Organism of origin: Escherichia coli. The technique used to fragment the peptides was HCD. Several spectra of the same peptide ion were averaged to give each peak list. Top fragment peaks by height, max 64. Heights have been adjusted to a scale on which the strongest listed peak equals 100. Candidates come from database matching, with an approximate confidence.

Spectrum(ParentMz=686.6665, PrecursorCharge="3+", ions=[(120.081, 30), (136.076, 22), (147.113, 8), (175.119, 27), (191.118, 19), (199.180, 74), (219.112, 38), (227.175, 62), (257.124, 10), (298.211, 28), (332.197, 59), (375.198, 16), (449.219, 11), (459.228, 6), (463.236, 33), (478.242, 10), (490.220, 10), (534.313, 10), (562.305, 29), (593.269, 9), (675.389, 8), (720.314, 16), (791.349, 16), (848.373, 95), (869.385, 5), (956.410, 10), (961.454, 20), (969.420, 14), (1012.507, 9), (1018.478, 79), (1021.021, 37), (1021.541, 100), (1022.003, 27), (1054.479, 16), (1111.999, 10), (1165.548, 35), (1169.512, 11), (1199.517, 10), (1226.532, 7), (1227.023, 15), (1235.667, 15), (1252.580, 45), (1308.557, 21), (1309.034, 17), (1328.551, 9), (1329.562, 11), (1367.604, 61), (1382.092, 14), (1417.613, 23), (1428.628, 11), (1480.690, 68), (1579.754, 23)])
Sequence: AFIM[+15.9949]VLDSFGIGATEDAER
Est. probability: 99%
Backbone bonds with an ion: 15 of 18
Taxon: Escherichia coli
Order taken from the database: A1-F2, T14-E15, A17-E18
Assignments: 175.119 -> y1 | 375.198 -> y3 | 490.220 -> y4 | 720.314 -> y6 | 791.349 -> y7 | 848.373 -> y8 | 961.454 -> y9 | 1018.478 -> y10 | 1165.548 -> y11 | 1252.580 -> y12 | 1367.604 -> y13 | 1480.690 -> y14 | 1579.754 -> y15 | 219.112 -> b2 | 332.197 -> b3 | 191.118 -> a2 | 120.081 -> imm. F